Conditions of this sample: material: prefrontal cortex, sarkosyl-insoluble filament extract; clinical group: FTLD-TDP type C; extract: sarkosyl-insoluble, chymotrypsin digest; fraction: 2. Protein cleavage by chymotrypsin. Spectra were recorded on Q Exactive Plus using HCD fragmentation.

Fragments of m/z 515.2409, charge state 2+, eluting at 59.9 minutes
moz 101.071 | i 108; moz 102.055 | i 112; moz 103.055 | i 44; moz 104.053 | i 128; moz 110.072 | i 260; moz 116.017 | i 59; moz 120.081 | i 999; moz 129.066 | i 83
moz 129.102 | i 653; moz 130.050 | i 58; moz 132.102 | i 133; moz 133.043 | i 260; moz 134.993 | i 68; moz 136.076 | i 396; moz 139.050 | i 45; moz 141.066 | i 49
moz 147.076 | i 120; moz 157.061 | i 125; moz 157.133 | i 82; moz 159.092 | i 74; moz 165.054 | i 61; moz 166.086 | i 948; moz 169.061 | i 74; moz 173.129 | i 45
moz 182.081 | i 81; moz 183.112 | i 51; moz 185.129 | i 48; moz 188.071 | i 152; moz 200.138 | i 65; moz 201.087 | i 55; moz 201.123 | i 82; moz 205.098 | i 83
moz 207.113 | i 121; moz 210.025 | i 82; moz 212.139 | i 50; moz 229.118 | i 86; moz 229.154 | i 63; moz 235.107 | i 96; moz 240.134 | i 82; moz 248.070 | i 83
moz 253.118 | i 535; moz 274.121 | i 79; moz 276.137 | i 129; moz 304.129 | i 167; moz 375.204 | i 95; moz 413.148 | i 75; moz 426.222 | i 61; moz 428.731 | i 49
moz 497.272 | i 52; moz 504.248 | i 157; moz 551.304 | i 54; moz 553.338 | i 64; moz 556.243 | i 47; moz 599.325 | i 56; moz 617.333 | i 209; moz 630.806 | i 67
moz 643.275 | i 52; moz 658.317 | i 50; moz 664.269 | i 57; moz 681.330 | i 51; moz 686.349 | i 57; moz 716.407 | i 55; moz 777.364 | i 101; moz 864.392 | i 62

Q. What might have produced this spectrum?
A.
1. M[Oxidation]KVELC[Carbamidomethyl]SF [0.99]

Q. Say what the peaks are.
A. 120.081: imm(F), 166.086: y(1), 253.118: y(2), 133.043: imm(C(cam)), 617.333: b(5), 504.248: b(4), 276.137: b(2), 104.053: imm(M), 102.055: imm(E), 777.364: b(6), 235.107: y(2)-18, 375.204: b(3), 229.118: VE internal, 248.070: C[Carbamidomethyl]S internal, 201.123: VE-28 internal, 274.121: LC[Carbamidomethyl] internal, 413.148: y(3), 553.338: b(5)-64, 864.392: b(7), 599.325: b(5)-18, 212.139: b(2)-64

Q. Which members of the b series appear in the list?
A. b2, b3, b4, b5, b6 and b7.

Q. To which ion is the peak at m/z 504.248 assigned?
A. The peak at m/z 504.248 is assigned to b(4), which represents the first 4 residues (MKVE), charge 1+.